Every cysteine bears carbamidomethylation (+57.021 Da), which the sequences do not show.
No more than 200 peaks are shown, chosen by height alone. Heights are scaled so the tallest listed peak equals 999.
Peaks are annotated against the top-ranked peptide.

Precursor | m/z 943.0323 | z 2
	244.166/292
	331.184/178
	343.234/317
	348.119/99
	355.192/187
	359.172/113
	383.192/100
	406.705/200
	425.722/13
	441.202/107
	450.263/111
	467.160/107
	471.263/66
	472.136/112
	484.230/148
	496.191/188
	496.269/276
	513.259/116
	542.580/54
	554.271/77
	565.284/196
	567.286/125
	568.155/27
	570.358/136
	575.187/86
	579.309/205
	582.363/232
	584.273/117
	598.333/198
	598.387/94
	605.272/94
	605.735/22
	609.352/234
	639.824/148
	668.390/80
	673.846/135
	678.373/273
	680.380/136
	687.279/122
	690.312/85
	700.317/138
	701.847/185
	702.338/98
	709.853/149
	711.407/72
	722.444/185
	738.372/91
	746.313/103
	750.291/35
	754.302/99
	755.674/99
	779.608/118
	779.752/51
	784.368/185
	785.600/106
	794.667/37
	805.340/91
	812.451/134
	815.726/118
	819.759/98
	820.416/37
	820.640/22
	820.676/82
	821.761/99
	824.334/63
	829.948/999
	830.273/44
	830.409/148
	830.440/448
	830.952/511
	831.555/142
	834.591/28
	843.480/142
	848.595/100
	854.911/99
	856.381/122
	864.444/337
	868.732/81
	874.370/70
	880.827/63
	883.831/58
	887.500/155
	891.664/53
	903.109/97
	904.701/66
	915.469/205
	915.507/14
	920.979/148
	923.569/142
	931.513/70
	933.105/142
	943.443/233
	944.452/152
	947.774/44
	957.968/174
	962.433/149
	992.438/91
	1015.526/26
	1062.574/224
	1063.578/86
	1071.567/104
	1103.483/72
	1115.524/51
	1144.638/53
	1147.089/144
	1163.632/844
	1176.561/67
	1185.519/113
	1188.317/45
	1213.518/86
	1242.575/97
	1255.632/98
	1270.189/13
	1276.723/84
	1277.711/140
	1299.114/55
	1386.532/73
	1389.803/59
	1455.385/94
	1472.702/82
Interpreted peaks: 244.166: y2 | 579.309: y5 | 678.373: y6 | 864.444: y8 | 1062.574: y10 | 1163.632: y11 | 1276.723: y12 | 1389.803: y13 | 829.948: y16²⁺ | 496.269: b5 | 609.352: b6 | 722.444: b7 | 383.192: internal LPGD | 1063.578: y10 iso1
Plausible peptides:
1) LLPGDLITVVDAVTFSPK	confident, 99%
Modified residues: none; Molecular formula: C88H145N19O26; Mass error: -5.7 ppm; Explained intensity: 26%; Taxon: Bos taurus; Residues whose order the peaks leave open: P3-D5, D11-A12, T14-S16, P17-K18

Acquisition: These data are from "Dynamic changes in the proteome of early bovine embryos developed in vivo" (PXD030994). Sample organism: Bos taurus. Protein cleavage by trypsin. Instrument: timsTOF Pro.